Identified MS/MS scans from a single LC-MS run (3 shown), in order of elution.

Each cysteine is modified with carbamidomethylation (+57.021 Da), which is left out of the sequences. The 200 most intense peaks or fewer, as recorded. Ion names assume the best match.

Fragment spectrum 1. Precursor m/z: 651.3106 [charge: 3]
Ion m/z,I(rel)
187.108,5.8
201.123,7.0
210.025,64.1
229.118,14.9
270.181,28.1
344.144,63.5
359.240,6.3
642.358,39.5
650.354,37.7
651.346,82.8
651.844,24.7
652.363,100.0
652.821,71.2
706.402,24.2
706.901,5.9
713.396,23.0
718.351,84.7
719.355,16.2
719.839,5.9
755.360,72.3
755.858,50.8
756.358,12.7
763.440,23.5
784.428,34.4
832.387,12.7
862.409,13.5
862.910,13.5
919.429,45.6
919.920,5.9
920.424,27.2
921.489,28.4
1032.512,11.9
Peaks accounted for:
201.123,a2
229.118,b2
344.144,b3
359.240,y3
642.358,y6
713.396,y7
719.839,y13^2
755.360,y14^2
755.858,y14^2 13C
756.358,y14^2 13C2
784.428,y8
862.409,y16^2
862.910,y16^2 13C
921.489,y9
Putative IDs:
- LDDVAEECVHAAPADLAR 0.99
Calculated mass: 1950.9105 Da | Backbone bonds with an ion: 9 of 17 | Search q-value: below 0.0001 | Residues the ladder does not order: L1-D2, E6-V9, P13-D15, L16-R18
Apparently also in the isolation window: GLVISNPPYGER (2+), giving b3 270.181, y6 718.351, y8 919.429, y9 1032.512

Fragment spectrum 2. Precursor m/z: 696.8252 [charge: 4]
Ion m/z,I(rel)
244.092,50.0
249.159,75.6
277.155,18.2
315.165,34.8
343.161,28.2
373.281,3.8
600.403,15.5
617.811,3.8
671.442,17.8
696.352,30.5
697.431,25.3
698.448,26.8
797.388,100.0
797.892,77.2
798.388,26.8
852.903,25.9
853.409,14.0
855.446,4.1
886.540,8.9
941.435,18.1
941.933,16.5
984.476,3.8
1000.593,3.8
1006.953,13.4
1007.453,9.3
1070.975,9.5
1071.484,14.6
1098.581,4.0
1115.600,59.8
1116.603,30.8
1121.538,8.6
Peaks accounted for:
244.092,b3
315.165,a4
343.161,b4
617.811,y11^2
797.388,y14^2
797.892,y14^2 13C
798.388,y14^2 13C2
852.903,y15-17^2
853.409,y15-17^2 13C
855.446,y8
941.435,y16^2
941.933,y16^2 13C
984.476,y9
1006.953,y17^2
1007.453,y17^2 13C
1070.975,y19^2
1071.484,y19^2 13C
1121.538,y10
Putative IDs:
- AGDVVTTGAMCQPFDLHETGHQVSAR 0.90
Calculated mass: 2783.2755 Da | Backbone bonds with an ion: 10 of 25 | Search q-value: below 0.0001 | Residues the ladder does not order: A1-D3, V5-T7, G8-A9, C11-Q12, P13-D15, T19-R26
Apparently also in the isolation window: YLDNSQAGAVLLK (2+), giving b2 277.155, y3 373.281, y6 600.403, y7 671.442, y11 1115.600

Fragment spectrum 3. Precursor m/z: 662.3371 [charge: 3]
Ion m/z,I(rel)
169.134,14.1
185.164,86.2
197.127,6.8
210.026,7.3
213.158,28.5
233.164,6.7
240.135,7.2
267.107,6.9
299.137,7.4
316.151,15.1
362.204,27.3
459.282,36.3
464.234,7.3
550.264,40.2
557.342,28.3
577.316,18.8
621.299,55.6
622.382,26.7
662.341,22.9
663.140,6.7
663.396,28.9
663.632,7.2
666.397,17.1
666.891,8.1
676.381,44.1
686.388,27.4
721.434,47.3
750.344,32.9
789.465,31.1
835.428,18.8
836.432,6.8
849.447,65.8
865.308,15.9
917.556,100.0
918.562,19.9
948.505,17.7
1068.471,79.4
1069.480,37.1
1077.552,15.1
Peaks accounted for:
185.164,a2
213.158,b2
362.204,y3
464.234,int KGFM
550.264,y5
621.299,y6
676.381,b6
750.344,y7
789.465,b7
1068.471,y11
1069.480,y11 13C
Putative IDs:
- VIKGFMIQGGGFEAGMSQK 0.90
Calculated mass: 1983.9910 Da | Backbone bonds with an ion: 8 of 18 | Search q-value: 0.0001 | Residues the ladder does not order: V1-I2, K3-M6, G9-F12, G15-M16, S17-K19

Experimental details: Origin (species): Pseudomonas putida KT2440. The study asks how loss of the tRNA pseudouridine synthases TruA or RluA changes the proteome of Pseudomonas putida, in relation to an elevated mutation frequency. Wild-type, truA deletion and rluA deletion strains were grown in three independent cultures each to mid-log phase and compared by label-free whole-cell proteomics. Proteins were subjected to digestion with trypsin. Acquired on LTQ Orbitrap XL.